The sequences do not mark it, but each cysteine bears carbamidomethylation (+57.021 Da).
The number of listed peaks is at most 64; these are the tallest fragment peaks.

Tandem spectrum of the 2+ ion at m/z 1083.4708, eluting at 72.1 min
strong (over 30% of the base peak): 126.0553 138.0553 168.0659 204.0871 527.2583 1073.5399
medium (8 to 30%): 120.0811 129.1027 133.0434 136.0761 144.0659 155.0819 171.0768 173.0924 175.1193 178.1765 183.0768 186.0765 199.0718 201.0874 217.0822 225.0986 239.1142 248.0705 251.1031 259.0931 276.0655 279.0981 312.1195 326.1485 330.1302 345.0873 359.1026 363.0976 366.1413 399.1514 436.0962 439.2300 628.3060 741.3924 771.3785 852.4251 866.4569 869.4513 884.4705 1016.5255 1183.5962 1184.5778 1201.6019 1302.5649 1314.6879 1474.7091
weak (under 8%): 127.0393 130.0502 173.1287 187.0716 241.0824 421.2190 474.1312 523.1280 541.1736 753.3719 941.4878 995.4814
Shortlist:
  EAESCDCLQGFQLTHSLGGG (prob. 99%)
PTMs: only the fixed ones; Monoisotopic mass: 2164.9154 Da; Error: +5.4 ppm; Neutral mass: 2164.927 Da; Peptide ends: one end was not made by the enzyme; Order not shown by the fragments: E1-A2, S4-D6, H15-G20
What each peak is:
120.0811,F immonium
133.0434,C(cam) immonium
173.0924,a2
183.0768,b2-H2O
201.0874,b2
312.1195,b3-H2O
326.1485,int. THS
330.1302,b3
345.0873,int. SCD-H2O
363.0976,int. SCD
399.1514,b4-H2O
436.0962,int. CDC
439.2300,int. LTHS
523.1280,int. SCDC
527.2583,y6
628.3060,y7
741.3924,y8
852.4251,y9-NH3
869.4513,y9
1016.5255,y10
1073.5399,y11
1183.5962,y12-H2O
1184.5778,y12-NH3
1201.6019,y12
1314.6879,y13
1474.7091,y14

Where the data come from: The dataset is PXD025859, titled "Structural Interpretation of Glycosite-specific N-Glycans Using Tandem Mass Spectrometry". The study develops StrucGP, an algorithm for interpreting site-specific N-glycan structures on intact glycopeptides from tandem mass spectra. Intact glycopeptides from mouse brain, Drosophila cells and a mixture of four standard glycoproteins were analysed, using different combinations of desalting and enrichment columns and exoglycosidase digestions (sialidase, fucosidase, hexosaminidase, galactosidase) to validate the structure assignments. Recorded for this sample: organism: Mus musculus; material: brain; treatment: untreated; extract: MAX glycopeptide enrichment. The enzyme used for digestion was trypsin. The instrument in this experiment was Orbitrap Fusion Lumos; ions were fragmented by HCD.